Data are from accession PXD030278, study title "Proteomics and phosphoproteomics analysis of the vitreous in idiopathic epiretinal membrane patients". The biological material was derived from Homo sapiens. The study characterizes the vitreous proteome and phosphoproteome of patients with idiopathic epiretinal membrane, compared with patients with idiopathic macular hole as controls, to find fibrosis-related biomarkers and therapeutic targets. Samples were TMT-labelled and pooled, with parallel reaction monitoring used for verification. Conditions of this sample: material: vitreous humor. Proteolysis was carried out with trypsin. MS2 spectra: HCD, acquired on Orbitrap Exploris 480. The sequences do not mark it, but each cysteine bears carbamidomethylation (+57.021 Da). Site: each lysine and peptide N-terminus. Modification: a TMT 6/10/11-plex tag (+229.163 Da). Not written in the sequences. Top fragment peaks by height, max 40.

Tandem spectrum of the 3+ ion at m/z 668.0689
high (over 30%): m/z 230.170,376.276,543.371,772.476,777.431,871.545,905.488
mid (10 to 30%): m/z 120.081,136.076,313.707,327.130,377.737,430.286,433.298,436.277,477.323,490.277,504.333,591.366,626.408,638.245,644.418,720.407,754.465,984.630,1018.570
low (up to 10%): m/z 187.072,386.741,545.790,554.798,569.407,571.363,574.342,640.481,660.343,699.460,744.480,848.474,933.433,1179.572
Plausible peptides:
#1 SLLTQVLLGAGENTK [99%]
PTMs: only the fixed ones
Formula: C83[13C]8H158N20[15N]2O27
Precursor mass error: -1.4 ppm
Explained intensity: 69%
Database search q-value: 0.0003
Protein: Plasma protease C1 inhibitor (SERPING1, P05155)
Position in protein: 176-190
Species: Homo sapiens
Observed mass: 2001.185 Da
Termini: one end was not made by the enzyme
Order not fixed by the main ion series: S1-L2
Annotation:
| m/z | ion |
|---|---|
| 772.476 | b5 |
| 871.545 | b6 |
| 376.276 | y1 |
| 230.170 | intact tag |
| 777.431 | y5 |
| 905.488 | y7 |
| 543.371 | b3 |
| 591.366 | y3 |
| 477.323 | y2 |
| 984.630 | b7 |
| 644.418 | b4 |
| 626.408 | b4-18 |
| 430.286 | b2 |
| 1018.570 | y8 |
| 754.465 | b5-18 |
| 720.407 | y4 |
| 848.474 | y6 |
| 574.342 | y3-17 |
| 744.480 | a5 |
| 187.072 | internal GE |